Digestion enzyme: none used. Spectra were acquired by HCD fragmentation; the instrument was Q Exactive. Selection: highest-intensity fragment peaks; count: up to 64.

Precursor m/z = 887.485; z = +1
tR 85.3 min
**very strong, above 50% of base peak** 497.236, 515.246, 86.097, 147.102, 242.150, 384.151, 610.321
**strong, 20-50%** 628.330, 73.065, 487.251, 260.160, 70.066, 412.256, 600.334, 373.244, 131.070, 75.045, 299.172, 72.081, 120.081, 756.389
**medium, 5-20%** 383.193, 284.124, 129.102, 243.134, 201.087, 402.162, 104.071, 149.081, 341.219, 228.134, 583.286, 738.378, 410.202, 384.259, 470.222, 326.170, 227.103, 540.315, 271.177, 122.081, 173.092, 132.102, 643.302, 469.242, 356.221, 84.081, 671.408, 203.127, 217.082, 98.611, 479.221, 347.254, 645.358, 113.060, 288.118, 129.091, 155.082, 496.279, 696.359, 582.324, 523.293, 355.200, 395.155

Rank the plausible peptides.
SEAGGLLQL
Confidence: 0.99

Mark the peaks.
imm. L/I at 86.10; y(1) at 132.10; b(2) at 217.08; internal-GGL at 228.13; y(2)-H2O at 242.15; y(2) at 260.16; b(3) at 288.12; internal-AGGL at 299.17; internal-GGLL at 341.22; y(3) at 373.24; b(5)-H2O at 384.15; b(5) at 402.16; internal-GLLQ at 412.26; a(6) at 487.25; b(6)-H2O at 497.24; b(6) at 515.25; a(7) at 600.33; b(7)-H2O at 610.32; b(7) at 628.33; y(7) at 671.41; b(8)-H2O at 738.38; b(8) at 756.39